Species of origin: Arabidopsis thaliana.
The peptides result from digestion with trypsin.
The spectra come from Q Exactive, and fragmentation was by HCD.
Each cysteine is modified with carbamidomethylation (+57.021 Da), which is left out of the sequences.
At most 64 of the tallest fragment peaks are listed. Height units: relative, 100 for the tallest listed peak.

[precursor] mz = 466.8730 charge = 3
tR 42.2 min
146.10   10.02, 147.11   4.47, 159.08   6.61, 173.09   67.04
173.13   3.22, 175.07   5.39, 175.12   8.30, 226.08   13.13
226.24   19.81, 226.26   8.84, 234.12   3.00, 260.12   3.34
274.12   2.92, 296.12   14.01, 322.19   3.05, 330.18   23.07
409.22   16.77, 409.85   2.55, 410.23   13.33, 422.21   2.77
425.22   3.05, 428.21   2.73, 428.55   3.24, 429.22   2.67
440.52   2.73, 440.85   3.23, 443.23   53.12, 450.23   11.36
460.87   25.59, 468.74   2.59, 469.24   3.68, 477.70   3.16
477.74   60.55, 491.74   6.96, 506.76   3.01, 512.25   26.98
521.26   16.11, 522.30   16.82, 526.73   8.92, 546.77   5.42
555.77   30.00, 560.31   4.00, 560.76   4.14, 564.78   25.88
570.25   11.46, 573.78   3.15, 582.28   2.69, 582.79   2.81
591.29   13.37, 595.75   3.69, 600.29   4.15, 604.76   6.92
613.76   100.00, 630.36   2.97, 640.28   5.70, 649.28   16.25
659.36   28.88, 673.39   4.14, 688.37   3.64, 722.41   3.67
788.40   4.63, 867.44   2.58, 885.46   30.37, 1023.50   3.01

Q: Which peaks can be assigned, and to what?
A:
m/z 175.12: y1
m/z 322.19: y2
m/z 409.22: y3
m/z 522.30: y4
m/z 659.36: y5
m/z 330.18: y5(2+)
m/z 788.40: y6
m/z 885.46: y7
m/z 443.23: y7(2+)
m/z 526.73: y8(2+)
m/z 570.25: y9(2+)
m/z 613.76: y10(2+)
m/z 649.28: y11(2+)
m/z 173.09: b2
m/z 260.12: b3
m/z 867.44: y7-H2O
m/z 477.74: y8-H3PO4(2+)
m/z 521.26: y9-H3PO4(2+)
m/z 564.78: y10-H3PO4(2+)
m/z 604.76: y10-H2O(2+)
m/z 600.29: y11-H3PO4(2+)
m/z 640.28: y11-H2O(2+)
m/z 460.87: p-H2O(3+)
m/z 159.08: internal-AS
m/z 175.07: internal-SS

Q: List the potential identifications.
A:
1) TASSS[+79.9663]PEHLSFR | 99%

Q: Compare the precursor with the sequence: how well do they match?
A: Calculation gives m/z 466.8732, hence an error of -0.3 ppm.